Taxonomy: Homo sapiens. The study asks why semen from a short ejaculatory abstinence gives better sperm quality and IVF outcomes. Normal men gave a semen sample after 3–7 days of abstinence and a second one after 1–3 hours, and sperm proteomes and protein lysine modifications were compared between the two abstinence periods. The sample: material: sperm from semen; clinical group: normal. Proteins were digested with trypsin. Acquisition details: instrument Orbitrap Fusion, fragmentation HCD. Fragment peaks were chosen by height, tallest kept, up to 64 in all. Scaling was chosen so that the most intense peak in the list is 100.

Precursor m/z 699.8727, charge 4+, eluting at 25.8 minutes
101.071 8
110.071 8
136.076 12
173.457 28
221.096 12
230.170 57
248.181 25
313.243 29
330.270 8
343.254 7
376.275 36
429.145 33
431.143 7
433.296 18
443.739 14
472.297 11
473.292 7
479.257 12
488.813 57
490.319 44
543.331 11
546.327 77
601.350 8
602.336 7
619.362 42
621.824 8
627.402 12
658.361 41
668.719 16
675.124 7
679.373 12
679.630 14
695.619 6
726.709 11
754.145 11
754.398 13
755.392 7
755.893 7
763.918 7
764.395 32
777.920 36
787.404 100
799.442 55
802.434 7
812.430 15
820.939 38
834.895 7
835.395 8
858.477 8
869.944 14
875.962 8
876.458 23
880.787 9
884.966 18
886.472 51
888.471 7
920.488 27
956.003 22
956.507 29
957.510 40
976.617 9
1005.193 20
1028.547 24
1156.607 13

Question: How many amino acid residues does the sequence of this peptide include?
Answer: Its length is 18 residues.

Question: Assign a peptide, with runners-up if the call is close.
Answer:
- [+229.1629]-LEADEVAAQLERC[+47.9847]DK[+229.1629]ENK[+229.1629] [0.90]

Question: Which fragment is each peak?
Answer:
y1 376.28
y2 490.32
y3 619.36
y4 976.62
y4(2+) 488.81
y5(2+) 546.33
y6(2+) 621.82
y8(2+) 764.40
y9(2+) 820.94
y10(2+) 884.97
y11(2+) 920.49
y12(2+) 956.00
b1 343.25
b2 472.30
b3 543.33
b4 658.36
b5 787.40
b6 886.47
b7 957.51
b8 1028.55
b9 1156.61
b12(2+) 777.92
b15(3+) 726.71
y2-NH3 473.29
y3-H2O 601.35
y3-NH3 602.34
y8-H2O(2+) 755.39
y9-NH3(2+) 812.43
y10-H2O(2+) 875.96
y10-NH3(2+) 876.46
a6 858.48
p-NH3(4+) 695.62
imm. Q 101.07
whole tag 230.17
y8-H2O(2+)+i 755.89
y12(2+)+i 956.51

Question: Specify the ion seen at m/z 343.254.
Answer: m/z 343.254 is identified as b1, representing the first residue (L), charge 1+.